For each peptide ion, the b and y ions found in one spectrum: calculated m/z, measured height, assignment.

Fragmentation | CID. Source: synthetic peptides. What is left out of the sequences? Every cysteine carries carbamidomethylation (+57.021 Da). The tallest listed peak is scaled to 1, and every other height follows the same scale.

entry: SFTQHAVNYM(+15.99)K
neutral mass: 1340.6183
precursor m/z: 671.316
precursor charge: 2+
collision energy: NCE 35
peak_mz      height       ion
235.11       0.109        b2
294.15       0.148        y2
336.16       0.101        b3
371.18       0.009        y6++
439.71       0.215        y7++
443.21       0.037        b8++
457.21       0.310        y3
464.21       0.050        b4
503.74       0.017        y8++
524.75       0.052        b9++
554.27       0.730        y9++
571.25       0.763        y4
598.26       0.066        b10++
601.27       0.384        b5
627.80       0.093        y10++
741.36       0.786        y6
771.38       0.680        b7
878.42       1.000        y7
885.42       0.337        b8
1006.48      0.123        y8
1048.48      0.276        b9
1107.53      0.111        y9
1195.52      0.279        b10

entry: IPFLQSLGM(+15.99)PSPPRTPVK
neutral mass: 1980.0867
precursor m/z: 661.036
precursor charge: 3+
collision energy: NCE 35
peak_mz      height       ion
211.14       0.080        b2
246.18       0.025        y2
343.23       0.055        y3
349.22       0.018        y6++
358.21       0.327        b3
397.75       0.314        y7++
441.26       0.039        y8++
444.28       0.067        y4
471.30       0.158        b4
489.79       0.371        y9++
563.31       0.137        y10++
591.82       0.528        y11++
599.36       0.235        b5
600.38       0.072        y5
648.36       0.298        y12++
686.39       0.102        b6
691.88       0.763        y13++
697.44       0.101        y6
755.91       0.885        y14++
769.41       0.055        b14++
794.49       1.000        y7
799.47       0.056        b7
812.45       0.908        y15++
819.94       0.056        b15++
856.49       0.298        b8
868.46       0.018        b16++
881.52       0.067        y8
885.98       0.948        y16++
918.00       0.424        b17++
934.51       0.575        y17++
978.57       0.386        y9
1003.53      0.341        b9
1100.58      0.001        b10
1125.61      0.003        y10
1182.63      0.022        y11
1187.61      0.045        b11
1510.80      0.001        y14

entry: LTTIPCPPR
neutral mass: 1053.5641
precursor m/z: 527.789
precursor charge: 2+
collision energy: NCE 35
peak_mz      height       ion
175.12       0.067        y1
215.14       0.056        b2
265.13       0.003        y4++
272.17       0.025        y2
313.66       0.070        y5++
316.19       0.043        b3
369.22       0.034        y3
370.20       0.034        y6++
420.72       0.030        y7++
429.27       0.257        b4
471.25       0.120        y8++
626.31       1.000        y5
686.35       0.037        b6
739.39       0.047        y6
783.41       0.035        b7
840.44       0.146        y7
880.46       0.006        b8
941.49       0.007        y8

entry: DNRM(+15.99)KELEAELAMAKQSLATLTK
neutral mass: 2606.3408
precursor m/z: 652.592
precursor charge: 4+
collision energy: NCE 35
peak_mz      height       ion
221.11       0.009        b5+++
230.08       0.045        b2
248.16       0.104        y2
264.12       0.006        b6+++
267.11       0.015        b4++
267.17       0.015        y5++
330.54       0.034        y9+++
331.16       0.059        b5++
344.83       0.014        b8+++
354.22       0.071        y10+++
361.24       0.090        y3
367.23       0.028        y7++
368.51       0.027        b9+++
386.18       0.142        b3
395.68       0.195        b6++
397.90       0.052        y11+++
411.52       0.046        b10+++
421.58       0.021        y12+++
431.26       0.066        y8++
449.22       0.033        b11+++
452.22       0.148        b7++
459.27       0.042        y13+++
462.29       0.197        y4
495.30       0.198        y9++
502.28       0.083        y14+++
516.58       0.215        b13+++
516.74       0.215        b8++
530.82       0.214        y10++
533.21       0.442        b4
533.33       0.442        y5
540.26       0.065        b14+++
552.26       0.241        b9++
568.98       0.076        y16+++
582.96       0.036        b15+++
596.34       0.804        y11++
616.78       0.316        b10++
625.64       0.318        b16+++
631.86       0.393        y12++
646.41       0.072        y6
654.65       0.015        b17+++
661.31       0.172        b5
673.32       0.403        b11++
688.40       0.508        y13++
692.35       0.136        b18+++
692.39       0.136        y19+++
708.84       0.880        b12++
733.45       0.903        y7
741.40       0.093        y20+++
749.71       0.220        b20+++
752.92       0.343        y14++
774.36       0.421        b13++
787.40       0.929        b21+++
788.44       1.000        y15++
790.35       0.315        b6
809.88       0.388        b14++
821.09       0.241        b22+++
831.45       0.077        y22+++
852.96       0.738        y16++
861.50       0.857        y8
873.93       0.321        b15++
903.44       0.085        b7
909.51       0.618        y17++
937.96       0.044        b16++
974.03       0.129        y18++
981.47       0.061        b17++
989.60       0.137        y9
1032.48      0.091        b8
1060.64      0.105        y10
1073.54      0.032        b19++
1103.52      0.048        b9
1111.59      0.010        y20++
1124.06      0.083        b20++
1180.60      0.005        b21++
1189.64      0.005        y21++
1191.68      0.033        y11
1232.56      0.013        b10
1246.66      0.003        y22++
1262.71      0.017        y12
1345.64      0.007        b11
1375.80      0.006        y13
1416.68      0.016        b12
1504.84      0.001        y14
1547.72      0.003        b13
1575.88      0.001        y15
1618.76      0.005        b14